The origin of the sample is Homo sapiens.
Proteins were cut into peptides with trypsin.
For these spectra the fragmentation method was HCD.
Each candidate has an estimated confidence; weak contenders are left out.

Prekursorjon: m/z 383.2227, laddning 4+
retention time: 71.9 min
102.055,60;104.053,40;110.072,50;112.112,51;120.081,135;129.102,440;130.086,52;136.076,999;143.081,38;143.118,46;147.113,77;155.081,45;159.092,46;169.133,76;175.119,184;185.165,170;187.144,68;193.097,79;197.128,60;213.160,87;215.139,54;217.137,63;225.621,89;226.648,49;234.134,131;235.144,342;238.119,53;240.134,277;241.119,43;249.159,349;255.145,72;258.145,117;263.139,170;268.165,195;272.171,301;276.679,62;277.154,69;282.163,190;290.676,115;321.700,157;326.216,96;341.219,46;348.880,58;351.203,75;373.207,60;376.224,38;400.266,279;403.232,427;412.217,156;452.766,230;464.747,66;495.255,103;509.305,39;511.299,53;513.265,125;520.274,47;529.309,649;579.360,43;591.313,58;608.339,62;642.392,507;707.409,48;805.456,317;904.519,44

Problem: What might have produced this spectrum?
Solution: KEPGTLVYIEKPR
Reliability: 99%

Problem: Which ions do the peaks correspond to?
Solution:
  102.055 immonium E
  136.076 immonium Y
  155.081 internal-PG
  175.119 y1
  185.165 internal-LV-28
  187.144 internal-TL-28
  197.128 internal-TL-18
  213.160 internal-LV
  215.139 internal-TL
  235.144 internal-VY-28
  240.134 b2-18
  241.119 b2-17
  249.159 internal-YI-28
  255.145 y2-17
  258.145 b2
  263.139 internal-VY
  272.171 y2
  277.154 internal-YI
  321.700 y5^2
  376.224 internal-LVY
  400.266 y3
  403.232 y6^2
  412.217 b4
  452.766 y7^2
  495.255 b5-18
  509.305 y8^2
  511.299 y4-18
  513.265 b5
  529.309 y4
  608.339 b6-18
  642.392 y5
  707.409 b7-18
  805.456 y6
  904.519 y7

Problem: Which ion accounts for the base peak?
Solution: The ion immonium Y gives the peak at m/z 136.076; it corresponds to the immonium ion of tyrosine.

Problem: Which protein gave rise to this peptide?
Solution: Sickle tail protein homolog (KIAA1217, Q5T5P2), residues 513 to 525.